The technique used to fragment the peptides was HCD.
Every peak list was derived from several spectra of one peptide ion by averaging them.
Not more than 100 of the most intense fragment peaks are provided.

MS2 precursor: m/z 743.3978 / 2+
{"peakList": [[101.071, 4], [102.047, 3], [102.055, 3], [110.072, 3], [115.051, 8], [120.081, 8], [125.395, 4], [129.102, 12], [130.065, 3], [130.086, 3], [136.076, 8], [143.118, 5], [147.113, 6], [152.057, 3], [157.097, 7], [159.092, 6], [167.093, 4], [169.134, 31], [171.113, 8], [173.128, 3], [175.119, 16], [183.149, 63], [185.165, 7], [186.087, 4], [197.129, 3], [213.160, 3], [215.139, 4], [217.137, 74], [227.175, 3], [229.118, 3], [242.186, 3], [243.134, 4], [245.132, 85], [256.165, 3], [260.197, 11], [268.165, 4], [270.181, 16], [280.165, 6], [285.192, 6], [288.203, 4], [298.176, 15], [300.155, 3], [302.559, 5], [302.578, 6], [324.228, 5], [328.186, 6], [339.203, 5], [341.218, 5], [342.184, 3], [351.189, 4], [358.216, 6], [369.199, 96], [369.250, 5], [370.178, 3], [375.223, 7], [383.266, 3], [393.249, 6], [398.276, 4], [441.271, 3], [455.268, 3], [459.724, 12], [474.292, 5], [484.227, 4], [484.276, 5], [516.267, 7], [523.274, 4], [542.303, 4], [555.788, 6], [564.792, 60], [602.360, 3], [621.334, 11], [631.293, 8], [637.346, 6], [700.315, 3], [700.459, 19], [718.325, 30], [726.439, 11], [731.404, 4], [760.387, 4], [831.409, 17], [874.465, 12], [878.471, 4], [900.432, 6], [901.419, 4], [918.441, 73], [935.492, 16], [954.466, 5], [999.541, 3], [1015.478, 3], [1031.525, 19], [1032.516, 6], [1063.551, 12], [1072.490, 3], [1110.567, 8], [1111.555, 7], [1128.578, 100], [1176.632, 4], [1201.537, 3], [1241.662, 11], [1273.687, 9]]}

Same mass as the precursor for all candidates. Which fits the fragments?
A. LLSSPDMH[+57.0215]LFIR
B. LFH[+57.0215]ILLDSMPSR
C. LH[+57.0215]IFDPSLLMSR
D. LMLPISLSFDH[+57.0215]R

D. Compare the matched b and y ions: 3 for A, 6 for B, 3 for C and 17 for D.

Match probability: 99%
Annotated peaks:
- 175.119: y1 +R
- 369.199: y2 +H[+57.0215]
- 484.227: y3 +D
- 631.293: y4 +F
- 718.325: y5 +S
- 831.409: y6 +L
- 918.441: y7 +S
- 459.724: y7^2+
- 1031.525: y8 +I
- 516.267: y8^2+
- 1128.578: y9 +P
- 564.792: y9^2+
- 1241.662: y10 +L
- 621.334: y10^2+
- 245.132: b2 +LM
- 358.216: b3 +L
- 455.268: b4 +P
- 351.189: y2-H2O
- 700.315: y5-H2O
- 900.432: y7-H2O
- 901.419: y7-NH3
- 1110.567: y9-H2O
- 1111.555: y9-NH3
- 555.788: y9-H2O^2+
- 217.137: a2
- 280.165: internal PIS-H2O
- 298.176: internal PIS
- 324.228: internal LPI
- 342.184: internal MLP
- 110.072: imm(H)
- 120.081: imm(F)
- 1032.516: y8 isotope